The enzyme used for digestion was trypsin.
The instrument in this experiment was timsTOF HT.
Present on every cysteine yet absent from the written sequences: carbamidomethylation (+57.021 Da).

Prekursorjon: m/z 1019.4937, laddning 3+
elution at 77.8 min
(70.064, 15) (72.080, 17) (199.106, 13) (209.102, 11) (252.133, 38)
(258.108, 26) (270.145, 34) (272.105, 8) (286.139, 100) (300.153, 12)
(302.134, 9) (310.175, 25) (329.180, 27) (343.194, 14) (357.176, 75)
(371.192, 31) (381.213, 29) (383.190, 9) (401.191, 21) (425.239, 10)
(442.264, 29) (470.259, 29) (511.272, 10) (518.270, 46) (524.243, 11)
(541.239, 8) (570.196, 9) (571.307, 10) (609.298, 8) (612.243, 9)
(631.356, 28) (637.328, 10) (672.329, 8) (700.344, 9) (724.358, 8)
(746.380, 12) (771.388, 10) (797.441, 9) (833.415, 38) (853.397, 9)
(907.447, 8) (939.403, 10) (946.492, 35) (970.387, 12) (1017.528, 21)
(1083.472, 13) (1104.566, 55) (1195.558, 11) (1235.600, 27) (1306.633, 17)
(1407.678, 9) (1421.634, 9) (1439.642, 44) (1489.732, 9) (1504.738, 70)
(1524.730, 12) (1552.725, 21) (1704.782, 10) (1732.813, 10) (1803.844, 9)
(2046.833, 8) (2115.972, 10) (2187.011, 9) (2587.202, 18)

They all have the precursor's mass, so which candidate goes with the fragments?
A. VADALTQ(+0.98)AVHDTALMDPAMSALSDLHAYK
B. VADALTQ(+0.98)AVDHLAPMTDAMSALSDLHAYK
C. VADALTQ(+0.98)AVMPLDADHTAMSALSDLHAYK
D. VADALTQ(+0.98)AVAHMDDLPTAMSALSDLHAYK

It's D: VADALTQ(+0.98)AVAHMDDLPTAMSALSDLHAYK.

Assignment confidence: 0.99
Assignments: 70.06 (imm(P)) | 72.08 (imm(V)) | 199.11 (int. PT) | 209.10 (int. AH) | 252.13 (int. PTA-H2O) | 258.11 (int. ADA) | 270.15 (int. PTA) | 286.14 (b3) | 300.15 (int. DAL) | 302.13 (int. TQ(+0.98)A) | 310.18 (y2) | 329.18 (a4) | 357.18 (b4) | 371.19 (int. ADAL) | 381.21 (y3) | 442.26 (a5) | 470.26 (b5) | 518.27 (y4) | 571.31 (b6) | 609.30 (y11-H2O^2) | 631.36 (y5) | 700.34 (b7) | 746.38 (y6) | 771.39 (b8) | 833.42 (y7) | 946.49 (y8) | 1017.53 (y9) | 1104.57 (y10) | 1235.60 (y11) | 1306.63 (y12) | 1407.68 (y13) | 1421.63 (b14-H2O) | 1439.64 (b14) | 1504.74 (y14) | 1524.73 (a15) | 1552.73 (b15) | 1732.81 (b17-H2O) | 1803.84 (b18-H2O) | 2115.97 (y19) | 2187.01 (y20) | 2587.20 (y24)